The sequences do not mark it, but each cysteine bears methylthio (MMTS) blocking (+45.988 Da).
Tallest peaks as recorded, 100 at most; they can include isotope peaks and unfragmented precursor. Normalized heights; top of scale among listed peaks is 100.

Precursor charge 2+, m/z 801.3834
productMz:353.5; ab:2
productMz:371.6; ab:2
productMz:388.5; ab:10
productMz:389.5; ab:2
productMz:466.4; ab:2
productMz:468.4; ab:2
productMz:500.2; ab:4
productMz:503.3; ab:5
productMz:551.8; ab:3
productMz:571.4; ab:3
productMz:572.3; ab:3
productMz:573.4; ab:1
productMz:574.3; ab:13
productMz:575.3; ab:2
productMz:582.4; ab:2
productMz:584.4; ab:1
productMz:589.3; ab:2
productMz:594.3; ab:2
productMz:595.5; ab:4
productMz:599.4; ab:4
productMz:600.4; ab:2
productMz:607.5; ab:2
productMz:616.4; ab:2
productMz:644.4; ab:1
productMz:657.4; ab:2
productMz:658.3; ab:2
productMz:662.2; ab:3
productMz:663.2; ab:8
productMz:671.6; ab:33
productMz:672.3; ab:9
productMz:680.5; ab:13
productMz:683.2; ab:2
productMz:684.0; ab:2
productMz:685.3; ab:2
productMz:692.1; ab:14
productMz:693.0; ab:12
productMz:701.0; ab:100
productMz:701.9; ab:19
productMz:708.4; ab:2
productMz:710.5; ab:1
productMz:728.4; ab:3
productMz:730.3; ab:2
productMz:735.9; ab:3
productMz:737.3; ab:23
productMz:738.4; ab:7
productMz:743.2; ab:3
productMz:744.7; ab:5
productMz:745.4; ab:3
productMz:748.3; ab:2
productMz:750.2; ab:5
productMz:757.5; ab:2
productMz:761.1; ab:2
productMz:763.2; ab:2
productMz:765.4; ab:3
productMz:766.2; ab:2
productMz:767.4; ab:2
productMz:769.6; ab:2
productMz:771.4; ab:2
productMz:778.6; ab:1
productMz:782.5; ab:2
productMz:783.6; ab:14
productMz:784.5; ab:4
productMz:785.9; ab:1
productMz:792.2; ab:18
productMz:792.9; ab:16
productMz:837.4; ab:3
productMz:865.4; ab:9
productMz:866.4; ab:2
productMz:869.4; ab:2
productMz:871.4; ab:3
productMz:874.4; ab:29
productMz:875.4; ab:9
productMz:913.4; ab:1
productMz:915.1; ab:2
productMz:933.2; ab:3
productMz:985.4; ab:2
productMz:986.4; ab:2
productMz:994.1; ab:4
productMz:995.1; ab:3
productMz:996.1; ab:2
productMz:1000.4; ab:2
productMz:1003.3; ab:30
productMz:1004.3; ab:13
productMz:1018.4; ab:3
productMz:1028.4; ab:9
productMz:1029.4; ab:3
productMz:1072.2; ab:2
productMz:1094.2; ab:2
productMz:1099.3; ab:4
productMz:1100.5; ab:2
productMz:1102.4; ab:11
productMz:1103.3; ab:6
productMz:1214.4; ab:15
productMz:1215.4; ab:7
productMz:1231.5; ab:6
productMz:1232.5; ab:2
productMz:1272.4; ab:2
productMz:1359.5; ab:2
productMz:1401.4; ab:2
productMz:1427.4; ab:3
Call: LEQEVEHYADNVR
Certainty: 0.99
Modified residues: none | Precursor neutral mass: 1600.752 Da | Stretches of unproven order: L1-E2, N11-V12
Fragment ions:
671.6,y11-H2O++
1003.3,y8+
874.4,y7+
737.3,y6+
792.2,prec-H2O++
1214.4,b10+
680.5,y11++
1004.3,y8+ 13C
574.3,y5+
1102.4,y9+
1028.4,b8+
875.4,y7+ 13C
865.4,b7+
738.4,y6+ 13C
1215.4,b10+ 13C
1231.5,y10+
1103.3,y9+ 13C
503.3,y4+
599.4,b5+
1099.3,b9+
500.2,b4+
728.4,b6+
551.8,y9++
1029.4,b8+ 13C
1427.4,b12+
571.4,a5+
616.4,y10++
582.4,b5-NH3+
985.4,y8-H2O+
1100.5,b9+ 13C
866.4,b7+ 13C
1232.5,y10+ 13C
600.4,b5+ 13C
575.3,y5+ 13C

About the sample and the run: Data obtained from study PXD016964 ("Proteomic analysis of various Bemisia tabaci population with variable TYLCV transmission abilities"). Origin (species): Bemisia tabaci. Experimental condition: material: whole adult insects; medium: cotton seedlings. Peptides were produced with trypsin as the protease. Instrument | LTQ Orbitrap Velos. Fragment tolerance: 0.5 m/z.